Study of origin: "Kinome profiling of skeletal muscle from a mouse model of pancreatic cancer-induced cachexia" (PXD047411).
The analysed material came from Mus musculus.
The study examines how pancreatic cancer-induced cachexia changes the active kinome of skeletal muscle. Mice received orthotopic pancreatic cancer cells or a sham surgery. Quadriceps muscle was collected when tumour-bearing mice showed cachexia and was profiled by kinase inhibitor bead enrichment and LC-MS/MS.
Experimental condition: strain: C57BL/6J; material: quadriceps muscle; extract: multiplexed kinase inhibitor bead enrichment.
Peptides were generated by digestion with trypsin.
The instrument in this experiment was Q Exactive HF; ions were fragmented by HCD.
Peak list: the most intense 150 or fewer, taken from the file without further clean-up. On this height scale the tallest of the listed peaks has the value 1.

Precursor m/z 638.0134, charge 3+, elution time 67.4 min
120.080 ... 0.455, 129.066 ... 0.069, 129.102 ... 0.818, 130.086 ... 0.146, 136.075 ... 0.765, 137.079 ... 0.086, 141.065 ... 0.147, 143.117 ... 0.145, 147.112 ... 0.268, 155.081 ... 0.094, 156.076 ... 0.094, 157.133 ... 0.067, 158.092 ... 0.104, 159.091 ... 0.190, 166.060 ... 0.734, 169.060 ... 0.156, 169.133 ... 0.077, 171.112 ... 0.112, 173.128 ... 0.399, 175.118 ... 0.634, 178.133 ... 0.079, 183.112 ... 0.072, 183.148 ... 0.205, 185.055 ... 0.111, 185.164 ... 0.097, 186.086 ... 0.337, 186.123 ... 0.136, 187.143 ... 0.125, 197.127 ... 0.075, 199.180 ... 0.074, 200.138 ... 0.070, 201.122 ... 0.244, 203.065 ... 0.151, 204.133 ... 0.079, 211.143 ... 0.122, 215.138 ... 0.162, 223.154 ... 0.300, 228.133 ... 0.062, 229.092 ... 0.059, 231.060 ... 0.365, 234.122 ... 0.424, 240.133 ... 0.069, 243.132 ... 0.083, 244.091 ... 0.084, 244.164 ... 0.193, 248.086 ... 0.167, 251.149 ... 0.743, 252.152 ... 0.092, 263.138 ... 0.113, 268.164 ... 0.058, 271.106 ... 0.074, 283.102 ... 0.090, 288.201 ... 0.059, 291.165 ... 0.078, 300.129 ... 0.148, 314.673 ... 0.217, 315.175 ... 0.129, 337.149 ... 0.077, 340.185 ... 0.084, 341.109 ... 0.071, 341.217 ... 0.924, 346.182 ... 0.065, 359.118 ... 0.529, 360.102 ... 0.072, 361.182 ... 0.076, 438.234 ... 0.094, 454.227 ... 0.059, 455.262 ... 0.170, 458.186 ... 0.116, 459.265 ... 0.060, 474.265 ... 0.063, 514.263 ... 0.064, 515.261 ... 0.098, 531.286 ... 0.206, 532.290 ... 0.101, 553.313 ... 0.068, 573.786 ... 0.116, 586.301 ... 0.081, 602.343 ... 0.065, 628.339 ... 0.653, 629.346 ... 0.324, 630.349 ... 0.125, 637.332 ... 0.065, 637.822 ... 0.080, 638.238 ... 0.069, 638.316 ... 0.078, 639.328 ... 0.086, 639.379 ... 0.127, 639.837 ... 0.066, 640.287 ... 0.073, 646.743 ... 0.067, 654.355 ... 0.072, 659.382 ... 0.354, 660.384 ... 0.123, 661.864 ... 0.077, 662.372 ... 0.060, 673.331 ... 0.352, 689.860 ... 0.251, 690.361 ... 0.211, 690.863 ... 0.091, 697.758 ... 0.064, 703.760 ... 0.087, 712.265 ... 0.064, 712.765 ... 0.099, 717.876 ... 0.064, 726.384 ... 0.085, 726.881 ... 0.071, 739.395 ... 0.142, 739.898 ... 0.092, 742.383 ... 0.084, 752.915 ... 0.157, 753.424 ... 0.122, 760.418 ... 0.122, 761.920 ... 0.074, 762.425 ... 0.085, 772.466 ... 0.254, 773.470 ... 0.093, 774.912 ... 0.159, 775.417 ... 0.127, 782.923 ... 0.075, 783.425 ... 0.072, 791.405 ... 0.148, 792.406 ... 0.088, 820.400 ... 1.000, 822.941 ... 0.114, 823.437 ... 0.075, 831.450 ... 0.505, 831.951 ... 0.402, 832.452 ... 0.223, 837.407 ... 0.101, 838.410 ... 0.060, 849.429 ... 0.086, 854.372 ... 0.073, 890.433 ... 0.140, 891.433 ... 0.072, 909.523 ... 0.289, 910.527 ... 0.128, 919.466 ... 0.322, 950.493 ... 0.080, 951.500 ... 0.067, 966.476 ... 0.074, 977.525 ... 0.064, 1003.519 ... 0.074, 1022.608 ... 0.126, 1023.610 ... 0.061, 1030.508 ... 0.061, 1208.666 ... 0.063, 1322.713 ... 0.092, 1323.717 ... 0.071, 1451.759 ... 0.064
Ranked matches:
* IHPLENGEIHISLINGR 0.99
Modifications: none
Mass error: -7.5 ppm
Source protein: Laminin subunit alpha-2 (Lama2, Q60675)
Residues: 202-218
Taxon: Mus musculus
Precursor neutral mass: 1911.018 Da
Order taken from the database: I1-H2, G7-E8, S12-L13, N15-G16
Fragment annotation:
341.217  int. LIN
251.149  b(2)
175.118  y(1)
831.450  y(15)²⁺
831.951  y(15)²⁺ iso1
659.382  y(6)
223.154  a(2)
909.523  y(8)
772.466  y(7)
832.452  y(15)²⁺ iso2
455.262  y(8)²⁺
890.433  b(8)
910.527  y(8) iso1
1022.608  y(9)
660.384  y(6) iso1
822.941  y(15)-NH3²⁺
158.092  y(1)-NH3
773.470  y(7) iso1
252.152  b(2) iso1
1322.713  y(12)
726.384  y(13)²⁺
340.185  int. PLE
661.864  y(12)²⁺
782.923  y(14)²⁺
823.437  y(15)-NH3²⁺ iso1
1003.519  b(9)
783.425  y(14)²⁺ iso1
891.433  b(8) iso1
1323.717  y(12) iso1
726.881  y(13)²⁺ iso1
346.182  y(3)
1451.759  y(13)
1208.666  y(11)
1023.610  y(9) iso1
459.265  y(4)
662.372  y(12)²⁺ iso1
454.227  int. PLEN